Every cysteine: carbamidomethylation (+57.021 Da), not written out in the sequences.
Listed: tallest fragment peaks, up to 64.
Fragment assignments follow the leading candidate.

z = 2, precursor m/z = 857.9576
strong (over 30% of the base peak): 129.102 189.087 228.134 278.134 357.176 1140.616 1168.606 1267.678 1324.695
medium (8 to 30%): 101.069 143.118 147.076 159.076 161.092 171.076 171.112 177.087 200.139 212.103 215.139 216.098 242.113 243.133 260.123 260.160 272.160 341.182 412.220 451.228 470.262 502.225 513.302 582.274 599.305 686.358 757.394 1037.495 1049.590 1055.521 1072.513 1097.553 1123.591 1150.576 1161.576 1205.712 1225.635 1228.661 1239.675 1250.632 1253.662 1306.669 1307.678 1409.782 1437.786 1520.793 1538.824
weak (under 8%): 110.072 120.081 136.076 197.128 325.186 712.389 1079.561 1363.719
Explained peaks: 143.12 internal GI-CO; 159.08 b2; 161.09 internal TS-CO; 171.08 internal TS-H2O; 171.11 internal GI; 177.09 y2; 189.09 internal TS; 197.13 internal IT-H2O; 200.14 internal LN-CO; 212.10 internal PN; 215.14 internal IT; 216.10 internal SQ; 228.13 internal LN; 260.12 y3-H2O; 272.16 internal GIT; 278.13 y3; 412.22 internal PNSL; 757.39 b7; 1055.52 b10; 1140.62 a11; 1168.61 b11; 1228.66 y12; 1239.68 a12; 1267.68 b12; 1307.68 b13-NH3; 1324.70 b13; 1409.78 a14; 1437.79 b14; 1538.82 b15
Top candidate: ASSQLNRPNSLVGITSA (secure, 99%)
Precursor error: -0.2 ppm
Cleavages seen: 9 of 16
Protein: Protein phosphatase 1 regulatory subunit 12A (Ppp1r12a, Q9DBR7)
Residues: 792-808
Measured neutral mass: 1713.901 Da
Residues whose order the peaks leave open: A1-S2, S3-L5, N6-R7, P8-S10, S16-A17

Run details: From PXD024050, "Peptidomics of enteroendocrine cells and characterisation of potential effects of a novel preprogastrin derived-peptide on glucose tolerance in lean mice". This sample is of Mus musculus origin. The experiment did not involve protease digestion of the sample. The data come from Q Exactive.